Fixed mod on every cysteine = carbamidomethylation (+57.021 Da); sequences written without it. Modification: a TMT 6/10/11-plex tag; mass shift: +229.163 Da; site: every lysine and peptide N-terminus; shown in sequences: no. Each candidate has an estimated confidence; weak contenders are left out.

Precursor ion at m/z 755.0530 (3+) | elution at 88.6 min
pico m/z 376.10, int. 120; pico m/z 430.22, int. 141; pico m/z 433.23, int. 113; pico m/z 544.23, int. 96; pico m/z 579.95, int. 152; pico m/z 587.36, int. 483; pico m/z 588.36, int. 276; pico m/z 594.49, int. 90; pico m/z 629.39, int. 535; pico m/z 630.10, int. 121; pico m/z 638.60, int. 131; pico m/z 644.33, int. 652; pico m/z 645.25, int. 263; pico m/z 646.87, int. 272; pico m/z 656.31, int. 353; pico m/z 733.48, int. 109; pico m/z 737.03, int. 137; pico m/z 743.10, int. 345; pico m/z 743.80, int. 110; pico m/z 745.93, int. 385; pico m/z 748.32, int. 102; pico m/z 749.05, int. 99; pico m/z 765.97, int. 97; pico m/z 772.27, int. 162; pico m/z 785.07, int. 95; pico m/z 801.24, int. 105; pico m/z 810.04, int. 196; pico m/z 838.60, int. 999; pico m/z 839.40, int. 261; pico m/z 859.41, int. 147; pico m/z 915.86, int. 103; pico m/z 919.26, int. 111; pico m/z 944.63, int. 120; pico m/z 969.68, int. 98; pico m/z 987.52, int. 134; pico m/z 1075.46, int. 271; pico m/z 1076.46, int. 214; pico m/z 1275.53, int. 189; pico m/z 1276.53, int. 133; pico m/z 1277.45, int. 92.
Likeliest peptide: EDQWMGVTVQSQGPGGK picked at isotope +1 35%; or EDQ(+0.98)WMGVTVQSQGPGGK 25%; or EDQWMGVTVQ(+0.98)SQGPGGK 10%
Matched peaks, assuming the first: 376.10 is y1, 430.22 is y7^2, 433.23 is y2, 544.23 is y9^2, 579.95 is b8-18^2, 587.36 is y4, 594.49 is y10^2, 629.39 is b9-18^2, 638.60 is b9^2, 644.33 is y5, 645.25 is y5 iso1, 737.03 is b11-18^2, 745.93 is b11^2, 749.05 is parent-18^3, 772.27 is y6, 810.04 is b12^2, 838.60 is b13^2, 859.41 is y7, 915.86 is b15^2, 919.26 is b5, 987.52 is y8, 1075.46 is b7, 1076.46 is b7 iso1, 1275.53 is b9, 1276.53 is b9 iso1

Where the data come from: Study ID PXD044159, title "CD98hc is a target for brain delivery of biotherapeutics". The specimen is from Homo sapiens. Proteolytic enzyme: trypsin. Tandem mass spectra were obtained on Orbitrap Fusion by means of CID fragmentation. MS2 resolution: low (0.5 m/z tolerance).